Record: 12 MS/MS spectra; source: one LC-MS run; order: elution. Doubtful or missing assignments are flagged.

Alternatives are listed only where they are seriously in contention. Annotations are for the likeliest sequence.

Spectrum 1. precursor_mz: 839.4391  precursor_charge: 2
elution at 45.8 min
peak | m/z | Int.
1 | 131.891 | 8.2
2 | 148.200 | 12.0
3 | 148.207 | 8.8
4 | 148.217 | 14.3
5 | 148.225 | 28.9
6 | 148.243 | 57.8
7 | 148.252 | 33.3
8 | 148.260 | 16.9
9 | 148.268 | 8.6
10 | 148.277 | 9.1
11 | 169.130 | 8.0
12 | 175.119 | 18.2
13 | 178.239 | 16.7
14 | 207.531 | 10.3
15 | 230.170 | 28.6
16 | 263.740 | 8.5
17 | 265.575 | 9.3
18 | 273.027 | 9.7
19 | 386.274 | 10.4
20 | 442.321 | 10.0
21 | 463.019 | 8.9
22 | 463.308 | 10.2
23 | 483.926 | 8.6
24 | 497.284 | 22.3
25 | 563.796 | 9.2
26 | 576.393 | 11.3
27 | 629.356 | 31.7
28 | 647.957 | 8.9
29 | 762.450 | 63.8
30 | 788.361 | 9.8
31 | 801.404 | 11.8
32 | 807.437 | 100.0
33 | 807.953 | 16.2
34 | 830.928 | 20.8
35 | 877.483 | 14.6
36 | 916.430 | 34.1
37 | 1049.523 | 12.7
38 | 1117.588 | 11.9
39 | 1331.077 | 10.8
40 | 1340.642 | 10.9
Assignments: 175.119 y1 +R, 762.450 y6, 877.483 y7 +D, 1049.523 y9 +GD, 386.274 b1 +[TMT6plex]-R, 629.356 b3 +QN[Deamidated], 801.404 b5 +GD, 916.430 b6 +D, 830.928 precursor-NH3^2, 230.170 whole tag
Shortlist:
1. [TMT6plex]-RQN[Deamidated]GDDPLLTYR (98%)
Chemical formula: C69[13C]4H117N20[15N]O24

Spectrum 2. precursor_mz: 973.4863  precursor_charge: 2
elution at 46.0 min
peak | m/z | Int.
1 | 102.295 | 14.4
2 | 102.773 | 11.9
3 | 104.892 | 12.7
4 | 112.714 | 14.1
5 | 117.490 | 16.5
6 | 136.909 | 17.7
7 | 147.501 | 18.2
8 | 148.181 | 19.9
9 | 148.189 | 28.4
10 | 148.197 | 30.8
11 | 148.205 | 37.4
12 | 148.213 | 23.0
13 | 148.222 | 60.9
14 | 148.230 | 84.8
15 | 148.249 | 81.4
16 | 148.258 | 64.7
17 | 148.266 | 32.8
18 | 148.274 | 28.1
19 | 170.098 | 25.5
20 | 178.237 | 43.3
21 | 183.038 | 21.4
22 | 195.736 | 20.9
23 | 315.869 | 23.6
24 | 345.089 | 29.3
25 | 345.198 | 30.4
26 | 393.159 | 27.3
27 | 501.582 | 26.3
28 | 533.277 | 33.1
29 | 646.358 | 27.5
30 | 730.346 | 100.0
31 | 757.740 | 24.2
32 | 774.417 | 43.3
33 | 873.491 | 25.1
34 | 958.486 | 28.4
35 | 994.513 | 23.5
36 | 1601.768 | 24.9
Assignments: 730.346 y7, 1601.768 y15, 345.198 b1 +[TMT6plex]-D, 533.277 b3 +ST, 646.358 b4 +I, 774.417 b5 +Q, 873.491 b6 +V
Shortlist:
1. [TMT6plex]-DSTIQVVEN[Deamidated]GESPQGR (70%)
2. another sequence or form (30%)

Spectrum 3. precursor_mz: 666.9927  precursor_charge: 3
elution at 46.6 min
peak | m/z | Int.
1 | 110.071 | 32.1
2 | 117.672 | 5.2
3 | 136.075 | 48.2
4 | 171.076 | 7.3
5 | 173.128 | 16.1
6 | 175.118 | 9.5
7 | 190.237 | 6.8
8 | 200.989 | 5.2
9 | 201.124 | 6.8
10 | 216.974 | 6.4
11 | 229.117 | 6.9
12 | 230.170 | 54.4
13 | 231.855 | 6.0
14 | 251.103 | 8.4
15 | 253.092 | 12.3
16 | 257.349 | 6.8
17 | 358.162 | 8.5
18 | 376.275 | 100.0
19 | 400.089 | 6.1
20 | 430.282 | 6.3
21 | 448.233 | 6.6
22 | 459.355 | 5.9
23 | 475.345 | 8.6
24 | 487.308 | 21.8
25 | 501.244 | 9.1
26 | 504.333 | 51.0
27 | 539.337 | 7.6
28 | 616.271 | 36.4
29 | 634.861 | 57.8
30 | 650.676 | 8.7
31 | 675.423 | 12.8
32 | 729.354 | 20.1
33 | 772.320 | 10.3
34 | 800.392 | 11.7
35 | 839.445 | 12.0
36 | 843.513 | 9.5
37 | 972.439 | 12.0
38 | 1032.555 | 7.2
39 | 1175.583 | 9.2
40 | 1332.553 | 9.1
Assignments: 376.275 y1 +K[TMT6plex], 504.333 y2 +Q, 839.445 y5 +GDY, 201.124 b2 +SL, 501.244 b4 +YH, 616.271 b5 +D, 729.354 b6 +I, 800.392 b7 +A, 972.439 b9 +GD, 487.308 y2-NH3, 173.128 a2, 229.117 int. DI, 253.092 int. HD, 110.071 Imm-H, 136.075 Imm-Y, 230.170 whole tag
Shortlist:
1. SLYHDIAGDTSGDYQK[TMT6plex] (99%)
Chemical formula: C84[13C]4H132N21[15N]O31

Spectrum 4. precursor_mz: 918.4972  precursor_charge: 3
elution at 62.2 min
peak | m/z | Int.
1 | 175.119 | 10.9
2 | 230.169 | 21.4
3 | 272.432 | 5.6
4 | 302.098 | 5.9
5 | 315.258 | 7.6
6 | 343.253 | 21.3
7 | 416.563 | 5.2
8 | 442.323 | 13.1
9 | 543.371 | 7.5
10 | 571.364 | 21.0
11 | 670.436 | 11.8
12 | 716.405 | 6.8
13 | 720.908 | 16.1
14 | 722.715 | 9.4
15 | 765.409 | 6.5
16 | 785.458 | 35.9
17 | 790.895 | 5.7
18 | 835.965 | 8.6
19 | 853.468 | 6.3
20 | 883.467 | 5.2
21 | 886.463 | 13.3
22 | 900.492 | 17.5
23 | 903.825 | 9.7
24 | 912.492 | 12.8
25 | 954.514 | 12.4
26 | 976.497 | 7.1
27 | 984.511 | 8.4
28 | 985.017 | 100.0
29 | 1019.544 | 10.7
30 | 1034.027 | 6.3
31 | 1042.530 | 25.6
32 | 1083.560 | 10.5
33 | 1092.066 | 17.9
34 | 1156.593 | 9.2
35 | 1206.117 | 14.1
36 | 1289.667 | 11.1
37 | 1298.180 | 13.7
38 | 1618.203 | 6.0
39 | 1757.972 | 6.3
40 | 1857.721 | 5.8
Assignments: 175.119 y1 +R, 716.405 y6, 853.468 y7 +H, 954.514 y8 +T, 1083.560 y9 +E, 720.908 y10^2 +K[TMT6plex], 985.017 y15^2, 1042.530 y16^2 +N[Deamidated], 1092.066 y17^2 +V, 1156.593 y18^2 +E, 1206.117 y19^2 +V, 343.253 b1 +[TMT6plex]-L, 442.323 b2 +V, 571.364 b3 +E, 670.436 b4 +V, 785.458 b5 +N[Deamidated], 835.965 b11^2, 900.492 b12^2 +E, 1019.544 b14^2 +TH, 883.467 y13-NH3^2, 976.497 y15-NH3^2, 1034.027 y16-NH3^2, 315.258 a1, 543.371 a3, 912.492 precursor-H2O^3, 302.098 int. N[Deamidated]GE, 230.169 whole tag
Shortlist:
1. [TMT6plex]-LVEVN[Deamidated]GENVEK[TMT6plex]ETHQQVVSR (99%)
Chemical formula: C112[13C]8H199N31[15N]2O40

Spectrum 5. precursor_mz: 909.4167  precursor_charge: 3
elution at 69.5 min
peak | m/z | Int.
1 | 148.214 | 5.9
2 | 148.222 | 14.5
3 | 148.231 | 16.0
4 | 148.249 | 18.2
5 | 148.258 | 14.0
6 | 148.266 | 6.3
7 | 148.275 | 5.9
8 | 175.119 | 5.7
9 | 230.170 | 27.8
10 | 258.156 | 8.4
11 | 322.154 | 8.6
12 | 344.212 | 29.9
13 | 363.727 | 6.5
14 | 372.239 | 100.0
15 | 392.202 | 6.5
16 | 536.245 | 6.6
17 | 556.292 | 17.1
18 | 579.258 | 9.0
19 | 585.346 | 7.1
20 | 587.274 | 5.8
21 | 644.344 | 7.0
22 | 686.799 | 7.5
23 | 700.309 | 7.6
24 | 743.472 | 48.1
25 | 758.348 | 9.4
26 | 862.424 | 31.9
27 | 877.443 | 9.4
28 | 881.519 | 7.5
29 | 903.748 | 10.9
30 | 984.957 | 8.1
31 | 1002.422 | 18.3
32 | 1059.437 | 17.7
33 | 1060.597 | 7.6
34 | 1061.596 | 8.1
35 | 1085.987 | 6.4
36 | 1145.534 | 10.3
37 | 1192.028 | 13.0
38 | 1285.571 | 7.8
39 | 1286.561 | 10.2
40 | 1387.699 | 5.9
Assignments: -
Shortlist: no peptide assigned

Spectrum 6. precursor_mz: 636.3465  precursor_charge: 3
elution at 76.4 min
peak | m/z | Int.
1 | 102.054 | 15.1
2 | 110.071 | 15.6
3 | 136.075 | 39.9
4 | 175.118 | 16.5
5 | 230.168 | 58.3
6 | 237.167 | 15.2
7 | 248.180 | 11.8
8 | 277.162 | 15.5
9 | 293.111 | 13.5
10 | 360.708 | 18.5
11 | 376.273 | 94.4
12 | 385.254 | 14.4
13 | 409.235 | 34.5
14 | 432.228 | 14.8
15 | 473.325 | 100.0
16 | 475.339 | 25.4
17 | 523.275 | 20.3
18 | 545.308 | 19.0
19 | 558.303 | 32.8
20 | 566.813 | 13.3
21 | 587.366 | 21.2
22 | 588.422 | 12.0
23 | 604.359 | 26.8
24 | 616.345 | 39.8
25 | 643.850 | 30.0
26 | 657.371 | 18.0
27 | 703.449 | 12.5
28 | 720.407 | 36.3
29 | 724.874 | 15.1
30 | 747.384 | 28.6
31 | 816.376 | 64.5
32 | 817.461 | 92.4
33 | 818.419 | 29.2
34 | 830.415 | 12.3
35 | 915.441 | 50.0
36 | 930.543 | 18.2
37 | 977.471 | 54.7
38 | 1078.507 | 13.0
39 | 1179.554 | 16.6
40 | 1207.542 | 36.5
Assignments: 175.118 y1 +R, 385.254 y3 +PI, 720.407 y6 +PTH, 360.708 y6^2, 817.461 y7 +P, 409.235 y7^2, 930.543 y8 +L, 432.228 b2 +[TMT6plex]-SD, 545.308 b3 +I, 616.345 b4 +A, 747.384 b5 +M, 977.471 b7 +TE, 830.415 b6-H2O, 102.054 Imm-E, 110.071 Imm-H, 230.168 whole tag
Shortlist:
1. [TMT6plex]-SDIAMTELPPTHPIR (99%)
Chemical formula: C81[13C]4H140N21[15N]O25S

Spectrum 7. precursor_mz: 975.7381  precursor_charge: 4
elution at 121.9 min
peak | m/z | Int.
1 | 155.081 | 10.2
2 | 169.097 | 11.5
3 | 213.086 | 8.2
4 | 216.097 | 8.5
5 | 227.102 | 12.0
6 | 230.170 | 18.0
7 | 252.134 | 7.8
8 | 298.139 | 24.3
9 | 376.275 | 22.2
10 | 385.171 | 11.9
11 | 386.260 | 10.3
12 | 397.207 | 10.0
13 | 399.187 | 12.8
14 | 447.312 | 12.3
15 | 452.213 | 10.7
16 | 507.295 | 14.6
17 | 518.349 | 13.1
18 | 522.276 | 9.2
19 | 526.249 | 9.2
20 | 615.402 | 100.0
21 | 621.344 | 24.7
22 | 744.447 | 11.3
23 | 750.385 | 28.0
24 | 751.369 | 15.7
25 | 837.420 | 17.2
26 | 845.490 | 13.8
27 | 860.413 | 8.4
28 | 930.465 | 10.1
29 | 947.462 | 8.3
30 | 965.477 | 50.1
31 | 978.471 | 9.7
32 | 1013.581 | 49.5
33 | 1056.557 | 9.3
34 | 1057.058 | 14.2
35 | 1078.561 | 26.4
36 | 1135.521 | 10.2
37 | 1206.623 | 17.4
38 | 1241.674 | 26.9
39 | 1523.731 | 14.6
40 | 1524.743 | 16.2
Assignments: 376.275 y1 +K[TMT6plex], 447.312 y2 +A, 518.349 y3 +A, 615.402 y4 +P, 744.447 y5 +E, 845.490 y6 +T, 1013.581 y8 +PA, 507.295 y8^2, 1241.674 y10 +PM, 522.276 b2 +[TMT6plex]-EY, 621.344 b3 +V, 750.385 b4 +E, 837.420 b5 +S, 965.477 b6 +Q, 1078.561 b7 +L, 1206.623 b8 +Q, 1523.731 b11 +STE, 947.462 b6-H2O, 155.081 int. PG, 169.097 int. AP, 216.097 int. SQ, 227.102 int. EP, 298.139 int. APE, 385.171 int. TEPG, 397.207 int. PEAV, 399.187 int. PATE, 452.213 int. PGAPE, 526.249 int. PEAVE, 230.170 whole tag, 1524.743 b11 13C
Shortlist:
1. [TMT6plex]-EYVESQLQSTEPGAPEAVEPSEAPMPATEPAAK[TMT6plex] selected as M+1 (99%)
Chemical formula: C164[13C]8H270N38[15N]2O60S

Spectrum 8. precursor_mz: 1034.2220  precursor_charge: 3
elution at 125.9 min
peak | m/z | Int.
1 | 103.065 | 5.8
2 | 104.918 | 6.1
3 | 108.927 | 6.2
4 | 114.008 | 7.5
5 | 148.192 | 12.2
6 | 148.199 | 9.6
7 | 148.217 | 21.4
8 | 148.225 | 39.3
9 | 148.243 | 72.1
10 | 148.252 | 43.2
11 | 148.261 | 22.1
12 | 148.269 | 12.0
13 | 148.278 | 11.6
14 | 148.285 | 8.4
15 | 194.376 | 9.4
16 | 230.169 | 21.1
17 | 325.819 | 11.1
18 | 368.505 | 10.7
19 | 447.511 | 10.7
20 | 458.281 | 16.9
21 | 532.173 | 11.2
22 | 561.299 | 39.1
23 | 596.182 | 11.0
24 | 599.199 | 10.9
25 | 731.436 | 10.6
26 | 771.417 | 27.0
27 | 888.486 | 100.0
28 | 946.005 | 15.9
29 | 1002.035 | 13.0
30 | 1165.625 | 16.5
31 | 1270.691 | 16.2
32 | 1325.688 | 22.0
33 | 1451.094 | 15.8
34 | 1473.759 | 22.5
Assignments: 561.299 y5, 888.486 y14^2, 946.005 y15^2 +N[Deamidated], 1165.625 y20^2, 458.281 b2 +[TMT6plex]-LD, 771.417 b6, 1325.688 b12, 1270.691 b21^2, 230.169 whole tag
Shortlist:
1. [TMT6plex]-LDQGGAPLAGTN[Deamidated]K[TMT6plex]ETTIQGLDGLSER (60%)
2. another sequence or form (40%)

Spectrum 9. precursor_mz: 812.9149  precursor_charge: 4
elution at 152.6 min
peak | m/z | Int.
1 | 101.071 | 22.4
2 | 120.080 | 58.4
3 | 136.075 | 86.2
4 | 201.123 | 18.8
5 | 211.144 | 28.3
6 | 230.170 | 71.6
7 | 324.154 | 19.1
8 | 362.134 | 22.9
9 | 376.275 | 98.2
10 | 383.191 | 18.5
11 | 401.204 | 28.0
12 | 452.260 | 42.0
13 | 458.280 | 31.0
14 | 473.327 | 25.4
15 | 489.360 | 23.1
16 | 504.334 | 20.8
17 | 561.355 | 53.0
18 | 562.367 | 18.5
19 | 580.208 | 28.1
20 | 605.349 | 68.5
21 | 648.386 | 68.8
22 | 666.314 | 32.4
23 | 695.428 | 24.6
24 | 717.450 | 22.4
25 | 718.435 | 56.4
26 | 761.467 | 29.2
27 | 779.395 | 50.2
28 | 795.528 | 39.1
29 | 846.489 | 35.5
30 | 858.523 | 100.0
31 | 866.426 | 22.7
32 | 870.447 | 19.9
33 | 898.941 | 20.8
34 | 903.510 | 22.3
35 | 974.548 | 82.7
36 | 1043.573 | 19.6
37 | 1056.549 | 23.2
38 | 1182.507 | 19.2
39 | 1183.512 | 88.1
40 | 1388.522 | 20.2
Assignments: 376.275 y1 +K[TMT6plex], 504.334 y2 +Q, 561.355 y3 +G, 648.386 y4 +S, 761.467 y5 +L, 858.523 y6 +P, 458.280 b2 +[TMT6plex]-DL, 605.349 b3 +F, 718.435 b4 +I, 846.489 b5 +Q, 903.510 b6 +G, 974.548 b7 +A, 201.123 int. TV, 211.144 int. PL, 101.071 Imm-Q, 120.080 Imm-F, 136.075 Imm-Y, 230.170 whole tag
Shortlist:
1. [TMT6plex]-DLFIQGAYDTVSQEFGTC[Carbamidomethyl]QPLSGQK[TMT6plex] selected as M+1 (99%)
Chemical formula: C138[13C]8H225N33[15N]2O46S

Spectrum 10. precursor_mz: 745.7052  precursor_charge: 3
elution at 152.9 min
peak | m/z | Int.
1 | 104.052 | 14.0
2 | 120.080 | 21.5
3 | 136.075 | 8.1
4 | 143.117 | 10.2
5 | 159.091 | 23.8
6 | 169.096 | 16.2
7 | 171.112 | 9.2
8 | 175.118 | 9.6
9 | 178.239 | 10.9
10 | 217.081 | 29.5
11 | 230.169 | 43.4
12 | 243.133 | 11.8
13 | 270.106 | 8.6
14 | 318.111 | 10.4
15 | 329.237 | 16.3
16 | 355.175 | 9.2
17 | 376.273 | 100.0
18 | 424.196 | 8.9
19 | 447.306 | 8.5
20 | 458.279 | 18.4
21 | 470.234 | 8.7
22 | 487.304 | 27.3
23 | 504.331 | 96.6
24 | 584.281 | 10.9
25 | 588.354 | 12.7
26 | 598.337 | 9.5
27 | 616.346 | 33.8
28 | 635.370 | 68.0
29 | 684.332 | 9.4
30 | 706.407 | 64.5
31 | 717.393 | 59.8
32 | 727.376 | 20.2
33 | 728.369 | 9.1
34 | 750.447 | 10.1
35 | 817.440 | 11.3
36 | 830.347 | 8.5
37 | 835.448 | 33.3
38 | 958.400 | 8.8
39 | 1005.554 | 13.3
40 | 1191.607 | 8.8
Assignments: 376.273 y1 +K[TMT6plex], 504.331 y2 +Q, 635.370 y3 +M, 706.407 y4 +A, 835.448 y5 +E, 1005.554 y7 +GL, 1191.607 y9 +DA, 217.081 b2 +TD, 684.332 b6, 487.304 y2-NH3, 817.440 y5-H2O, 143.117 int. GL-CO, 169.096 int. PA, 171.112 int. GL, 243.133 int. LE, 318.111 int. AMD, 355.175 int. PAW, 584.281 int. PAWSAA, 104.052 Imm-M, 159.091 Imm-W, 230.169 whole tag
Shortlist:
1. TDLPAWSAAMDAGLEAMQK[TMT6plex] (99%)
Chemical formula: C94[13C]4H156N23[15N]O31S2

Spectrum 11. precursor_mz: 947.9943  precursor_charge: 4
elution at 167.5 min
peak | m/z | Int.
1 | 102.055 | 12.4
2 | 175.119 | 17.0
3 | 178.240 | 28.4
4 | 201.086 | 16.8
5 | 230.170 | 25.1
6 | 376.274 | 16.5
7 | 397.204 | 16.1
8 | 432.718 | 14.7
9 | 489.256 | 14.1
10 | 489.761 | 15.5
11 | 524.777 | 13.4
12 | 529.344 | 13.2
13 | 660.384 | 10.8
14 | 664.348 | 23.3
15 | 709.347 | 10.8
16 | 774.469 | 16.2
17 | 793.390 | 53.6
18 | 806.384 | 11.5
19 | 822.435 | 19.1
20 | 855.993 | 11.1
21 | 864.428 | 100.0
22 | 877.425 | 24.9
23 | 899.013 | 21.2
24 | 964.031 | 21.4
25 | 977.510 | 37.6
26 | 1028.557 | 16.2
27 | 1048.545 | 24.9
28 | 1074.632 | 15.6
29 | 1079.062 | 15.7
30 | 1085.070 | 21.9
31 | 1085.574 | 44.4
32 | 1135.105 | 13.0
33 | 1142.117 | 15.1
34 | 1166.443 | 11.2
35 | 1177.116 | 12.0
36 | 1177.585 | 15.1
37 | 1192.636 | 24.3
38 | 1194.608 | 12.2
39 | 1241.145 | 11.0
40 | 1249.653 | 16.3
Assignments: 175.119 y1 +R, 529.344 y4 +QLL, 660.384 y5 +M, 1074.632 y9, 899.013 y13^2, 1085.574 y16^2 +N[Deamidated]EE, 1192.636 y18^2 +TL, 664.348 b4, 793.390 b5 +E, 864.428 b6 +A, 977.510 b7 +I, 1048.545 b8 +A, 1177.585 b9 +E, 1241.145 y19-H2O^2, 201.086 int. EA, 102.055 Imm-E, 230.170 whole tag
Shortlist:
1. [TMT6plex]-TAFDEAIAELDTLN[Deamidated]EESYK[TMT6plex]DSTLIMQLLR (90%)
Chemical formula: C161[13C]8H272N36[15N]2O57S

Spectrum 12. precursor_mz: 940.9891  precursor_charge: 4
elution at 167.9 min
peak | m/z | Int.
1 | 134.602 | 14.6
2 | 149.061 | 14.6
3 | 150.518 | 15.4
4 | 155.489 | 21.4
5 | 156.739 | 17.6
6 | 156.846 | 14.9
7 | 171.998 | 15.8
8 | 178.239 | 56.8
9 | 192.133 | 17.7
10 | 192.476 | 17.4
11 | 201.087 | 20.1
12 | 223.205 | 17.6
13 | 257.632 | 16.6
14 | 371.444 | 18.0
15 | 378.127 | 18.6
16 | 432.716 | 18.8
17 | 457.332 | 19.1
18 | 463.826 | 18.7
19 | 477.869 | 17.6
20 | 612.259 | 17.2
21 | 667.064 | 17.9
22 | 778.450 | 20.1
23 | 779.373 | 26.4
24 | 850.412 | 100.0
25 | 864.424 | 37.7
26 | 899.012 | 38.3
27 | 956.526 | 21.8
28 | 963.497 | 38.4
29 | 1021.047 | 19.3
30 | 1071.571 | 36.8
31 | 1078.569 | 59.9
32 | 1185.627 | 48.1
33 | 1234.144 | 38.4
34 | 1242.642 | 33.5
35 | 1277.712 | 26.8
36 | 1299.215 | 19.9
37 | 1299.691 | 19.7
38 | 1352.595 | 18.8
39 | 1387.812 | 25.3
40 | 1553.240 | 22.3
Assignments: 899.012 y13^2, 956.526 y14^2 +D, 1021.047 y15^2 +E, 1078.569 y16^2 +N[Deamidated], 1185.627 y18^2 +TL, 1299.691 y20^2 +LD, 779.373 b5, 850.412 b6 +A, 963.497 b7 +I, 1234.144 y19-H2O^2, 378.127 int. FDD
Shortlist:
1. [TMT6plex]-TAFDDAIAELDTLN[Deamidated]EDSYK[TMT6plex]DSTLIMQLLR (70%)
2. [TMT6plex]-TAFDDAIAELDTLNEDSYK[TMT6plex]DSTLIMQLLR selected as M+1 (15%)

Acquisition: The biological material was derived from Felis catus. Sample details: material: kidney cortex. enzyme=trypsin. Instrument | Orbitrap Fusion Lumos.